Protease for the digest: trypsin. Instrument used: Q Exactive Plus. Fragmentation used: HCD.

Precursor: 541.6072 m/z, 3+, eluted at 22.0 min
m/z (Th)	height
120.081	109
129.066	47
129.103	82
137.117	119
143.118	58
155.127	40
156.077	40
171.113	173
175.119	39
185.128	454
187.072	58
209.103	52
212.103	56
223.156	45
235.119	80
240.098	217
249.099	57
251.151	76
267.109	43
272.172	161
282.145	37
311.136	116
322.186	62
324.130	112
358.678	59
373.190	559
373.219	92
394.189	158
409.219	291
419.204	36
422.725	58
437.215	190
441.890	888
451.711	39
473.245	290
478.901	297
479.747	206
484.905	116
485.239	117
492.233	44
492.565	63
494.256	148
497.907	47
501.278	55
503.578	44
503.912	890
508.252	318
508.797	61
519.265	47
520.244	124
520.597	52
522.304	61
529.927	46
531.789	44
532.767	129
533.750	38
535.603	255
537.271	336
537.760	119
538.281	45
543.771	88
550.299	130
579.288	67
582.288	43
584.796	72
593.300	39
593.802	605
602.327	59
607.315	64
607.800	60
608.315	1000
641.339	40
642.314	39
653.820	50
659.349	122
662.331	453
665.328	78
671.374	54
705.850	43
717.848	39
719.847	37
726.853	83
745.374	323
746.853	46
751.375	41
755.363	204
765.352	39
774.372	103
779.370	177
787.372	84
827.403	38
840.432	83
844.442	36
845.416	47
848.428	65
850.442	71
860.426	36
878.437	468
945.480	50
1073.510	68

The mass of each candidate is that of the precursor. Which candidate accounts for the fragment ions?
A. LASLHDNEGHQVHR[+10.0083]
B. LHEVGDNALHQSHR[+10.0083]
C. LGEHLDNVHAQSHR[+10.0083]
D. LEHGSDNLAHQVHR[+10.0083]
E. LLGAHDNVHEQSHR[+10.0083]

LGEHLDNVHAQSHR[+10.0083], listed as C. Compare the matched b and y ions: 7 for A, 10 for B, 24 for C, 7 for D and 9 for E.

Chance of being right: 99%
Peak assignments:
y1 +R[+10.0083] 185.13
y2 +H 322.19
y3 +S 409.22
y5 +AQ 608.32
y6 +H 745.37
y6++ 373.19
y7 +V 844.44
y7++ 422.73
y8++ +N 479.75
y9 +D 1073.51
y10++ +L 593.80
y11++ +H 662.33
y11+++ 441.89
y12++ +E 726.85
y12+++ 484.91
y13++ +G 755.36
y13+++ 503.91
b2 +LG 171.11
b4 +EH 437.22
b5 +L 550.30
b6 +D 665.33
b7 +N 779.37
b8 +V 878.44
b9++ +H 508.25
b10++ +A 543.77
b11++ +Q 607.80
b13++ +SH 719.85
y4-H2O 519.27
y10-H2O++ 584.80
y11-NH3++ 653.82
y12-H2O++ 717.85
y13-NH3++ 746.85
b3-H2O 282.15
b4-H2O 419.20
b8-H2O 860.43
b12-H2O++ 642.31
a2 143.12
a5 522.30
a7 751.38
a8 850.44
prec-H2O+++ 535.60
int GE 187.07
int HA 209.10
int HL-CO 223.16
int EH-H2O 249.10
int HL 251.15
int EH 267.11
int GEH 324.13
y12+++ M+1 485.24